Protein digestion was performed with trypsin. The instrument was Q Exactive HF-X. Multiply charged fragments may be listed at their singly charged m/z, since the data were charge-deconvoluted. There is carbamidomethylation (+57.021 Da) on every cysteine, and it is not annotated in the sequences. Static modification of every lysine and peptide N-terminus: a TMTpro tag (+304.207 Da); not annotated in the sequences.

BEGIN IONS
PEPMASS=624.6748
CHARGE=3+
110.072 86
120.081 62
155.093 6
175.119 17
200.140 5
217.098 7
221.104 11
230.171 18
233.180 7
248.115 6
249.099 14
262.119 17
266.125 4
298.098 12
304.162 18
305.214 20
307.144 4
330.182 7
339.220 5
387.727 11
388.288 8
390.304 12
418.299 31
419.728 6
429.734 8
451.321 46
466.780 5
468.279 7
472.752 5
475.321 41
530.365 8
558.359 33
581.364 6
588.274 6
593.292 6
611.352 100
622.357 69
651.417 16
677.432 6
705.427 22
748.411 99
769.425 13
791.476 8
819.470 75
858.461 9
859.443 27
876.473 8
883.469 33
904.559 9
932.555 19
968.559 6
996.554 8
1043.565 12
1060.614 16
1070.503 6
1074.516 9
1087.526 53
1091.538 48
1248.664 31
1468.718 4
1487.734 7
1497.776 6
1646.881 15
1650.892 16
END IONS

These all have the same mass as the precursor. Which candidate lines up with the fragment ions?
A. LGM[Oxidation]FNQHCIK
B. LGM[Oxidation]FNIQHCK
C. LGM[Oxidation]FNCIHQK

The answer is B. In terms of matched b and y ions, the counts are 6 for A, 10 for B and 6 for C.

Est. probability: 99%
Ions assigned:
611.352: y(2)
748.411: y(3)
110.072: immonium H
819.470: b(5)-CH4SO
622.357: b(3)
120.081: immonium F
451.321: y(1)
475.321: b(2)
558.359: b(3)-CH4SO
883.469: b(5)
418.299: b(1)
859.443: y(4)-NH3
705.427: b(4)-CH4SO
305.214: whole tag
932.555: b(6)-CH4SO
262.119: int. FN
1060.614: b(7)-CH4SO
769.425: b(4)
298.098: int. HC
390.304: a(1)
858.461: y(4)-H2O
876.473: y(4)
996.554: b(6)
968.559: a(6)
266.125: int. QH